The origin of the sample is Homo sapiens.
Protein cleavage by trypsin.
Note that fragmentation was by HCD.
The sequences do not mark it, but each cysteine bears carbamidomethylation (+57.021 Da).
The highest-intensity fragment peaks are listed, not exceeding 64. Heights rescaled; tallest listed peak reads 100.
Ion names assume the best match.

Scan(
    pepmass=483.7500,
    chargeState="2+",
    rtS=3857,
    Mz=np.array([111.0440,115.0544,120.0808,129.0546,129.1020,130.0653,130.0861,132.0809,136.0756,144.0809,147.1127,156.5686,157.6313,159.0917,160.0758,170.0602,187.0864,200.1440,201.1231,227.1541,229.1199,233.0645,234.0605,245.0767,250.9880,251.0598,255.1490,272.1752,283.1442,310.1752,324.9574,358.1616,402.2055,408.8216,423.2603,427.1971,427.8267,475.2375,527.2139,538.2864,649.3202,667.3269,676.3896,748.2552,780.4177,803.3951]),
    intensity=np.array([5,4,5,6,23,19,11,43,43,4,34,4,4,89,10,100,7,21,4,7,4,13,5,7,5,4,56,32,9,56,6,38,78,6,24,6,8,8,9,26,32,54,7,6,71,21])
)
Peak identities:
| m/z | ion |
|---|---|
| 147.1127 | y1+ |
| 310.1752 | y2+ |
| 423.2603 | y3+ |
| 538.2864 | y4+ |
| 667.3269 | y5+ |
| 780.4177 | y6+ |
| 129.1020 | y1-H2O+ |
| 130.0861 | y1-NH3+ |
| 649.3202 | y5-H2O+ |
| 272.1752 | a2+ |
| 475.2375 | p-NH3++ |
| 201.1231 | int DI-CO |
| 229.1199 | int DI |
| 245.0767 | int ED |
| 358.1616 | int LED |
| 136.0756 | imm Y |
| 159.0917 | imm W |
Peptide call: WLEDIYK 0.99
Mods: none | Chemical formula: C47H67N9O13 | Precursor mass error: -0.4 ppm | Matched intensity: 54% | Protein: Uronyl 2-sulfotransferase (UST, Q9Y2C2) | Protein positions: 399-405 | Order not shown by the fragments: none